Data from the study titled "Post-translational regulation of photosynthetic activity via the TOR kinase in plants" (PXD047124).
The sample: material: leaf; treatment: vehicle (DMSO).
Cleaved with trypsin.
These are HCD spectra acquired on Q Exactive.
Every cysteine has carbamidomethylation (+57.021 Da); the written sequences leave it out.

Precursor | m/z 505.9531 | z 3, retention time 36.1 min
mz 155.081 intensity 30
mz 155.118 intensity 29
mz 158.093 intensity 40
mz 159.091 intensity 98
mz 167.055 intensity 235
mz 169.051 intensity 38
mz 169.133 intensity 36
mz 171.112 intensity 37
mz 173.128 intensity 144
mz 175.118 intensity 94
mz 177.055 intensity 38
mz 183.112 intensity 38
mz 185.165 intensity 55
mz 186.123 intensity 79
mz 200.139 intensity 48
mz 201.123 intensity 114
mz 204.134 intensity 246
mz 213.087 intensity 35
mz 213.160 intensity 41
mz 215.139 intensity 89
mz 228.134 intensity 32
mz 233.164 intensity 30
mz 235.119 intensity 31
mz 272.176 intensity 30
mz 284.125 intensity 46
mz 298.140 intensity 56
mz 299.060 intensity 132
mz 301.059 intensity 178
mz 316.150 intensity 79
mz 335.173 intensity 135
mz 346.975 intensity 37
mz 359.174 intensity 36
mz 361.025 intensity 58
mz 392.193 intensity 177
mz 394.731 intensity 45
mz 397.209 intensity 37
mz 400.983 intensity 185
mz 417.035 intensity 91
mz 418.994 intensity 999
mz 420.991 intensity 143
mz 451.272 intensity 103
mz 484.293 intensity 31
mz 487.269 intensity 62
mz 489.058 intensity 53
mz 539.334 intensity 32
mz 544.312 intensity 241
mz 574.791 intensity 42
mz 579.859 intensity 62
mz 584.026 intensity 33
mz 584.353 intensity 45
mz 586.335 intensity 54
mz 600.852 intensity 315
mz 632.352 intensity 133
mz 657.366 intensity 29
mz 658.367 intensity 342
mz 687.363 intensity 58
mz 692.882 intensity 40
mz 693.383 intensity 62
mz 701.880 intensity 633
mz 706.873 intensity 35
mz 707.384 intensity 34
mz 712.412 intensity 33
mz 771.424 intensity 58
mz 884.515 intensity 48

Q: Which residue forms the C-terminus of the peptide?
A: The residue is arginine (R).

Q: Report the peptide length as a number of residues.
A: 13 residues.

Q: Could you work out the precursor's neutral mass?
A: The value is 1514.837 Da, the product of (m/z − 1.00728) and 3.

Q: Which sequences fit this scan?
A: LSDLWIRPVFGGR
Match confidence: 99%

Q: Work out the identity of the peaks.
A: y1-17 = 158.093, W immonium = 159.091, a2 = 173.128, y1 = 175.118, b2-18 = 183.112, b2 = 201.123, b3-18 = 298.140, b3 = 316.150, y7(2+) = 394.731, y8(2+) = 451.272, y9(2+) = 544.312, y10(2+) = 600.852, y6 = 632.352, y11(2+) = 658.367, y12-18(2+) = 692.882, y12-17(2+) = 693.383, y12(2+) = 701.880, y7-17 = 771.424, b7 = 884.515

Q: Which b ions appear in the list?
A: b2, b3 and b7.

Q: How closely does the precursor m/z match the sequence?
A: Theoretical m/z 505.9525; mass error +1.1 ppm.